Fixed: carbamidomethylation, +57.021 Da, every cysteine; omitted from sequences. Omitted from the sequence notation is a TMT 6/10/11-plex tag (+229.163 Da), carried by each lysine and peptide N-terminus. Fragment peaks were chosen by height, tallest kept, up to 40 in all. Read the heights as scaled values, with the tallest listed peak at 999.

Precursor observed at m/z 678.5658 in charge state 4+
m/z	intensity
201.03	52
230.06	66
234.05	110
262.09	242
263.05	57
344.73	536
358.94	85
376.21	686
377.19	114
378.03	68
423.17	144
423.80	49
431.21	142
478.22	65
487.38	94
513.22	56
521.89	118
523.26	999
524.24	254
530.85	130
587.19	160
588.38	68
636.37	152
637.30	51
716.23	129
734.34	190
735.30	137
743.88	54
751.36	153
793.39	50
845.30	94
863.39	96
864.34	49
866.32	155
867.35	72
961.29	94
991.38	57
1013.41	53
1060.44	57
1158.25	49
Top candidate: GSGS(+79.97)SFEQSFNFNFDDLFK
Probability correct: 40%
Competing matches: GSGSS(+79.97)FEQSFNFNFDDLFK 40%; GS(+79.97)GSSFEQSFNFNFDDLFK 10%; GSGSSFEQS(+79.97)FNFNFDDLFK 5%
The fragments leave the site open.
Source protein: DnaJ homolog subfamily B member 9 (DNAJB9, Q9UBS3)
Organism: Homo sapiens
Precursor neutral mass: 2710.234 Da
Peak annotations (best match): 262.09 y2++; 376.21 y1; 377.19 y1 M+1; 431.21 b3; 523.26 y2; 524.24 y2 M+1; 587.19 b5-H3PO4; 588.38 b5-H3PO4 M+1; 636.37 y3; 637.30 y3 M+1; 734.34 b6-H3PO4 or y4-NH3; 743.88 b12-H3PO4++; 751.36 y4; 863.39 b7-H3PO4; 864.34 b7-H3PO4 M+1; 866.32 y5; 867.35 y5 M+1; 961.29 b7; 991.38 b8-H3PO4; 1013.41 y6

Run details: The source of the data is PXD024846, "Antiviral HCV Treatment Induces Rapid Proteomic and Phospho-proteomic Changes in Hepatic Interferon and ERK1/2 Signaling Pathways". This one is from Homo sapiens. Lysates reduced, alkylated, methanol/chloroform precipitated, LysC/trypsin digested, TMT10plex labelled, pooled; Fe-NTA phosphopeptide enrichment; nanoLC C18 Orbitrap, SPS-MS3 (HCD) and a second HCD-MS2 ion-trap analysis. The sample: material: liver biopsy; clinical group: chronic hepatitis C virus infection; treatment: before and after direct-acting antiviral therapy mixed in TMT plex. Spectra were acquired on Orbitrap Fusion. Expect fragment mass errors of up to 0.5 m/z.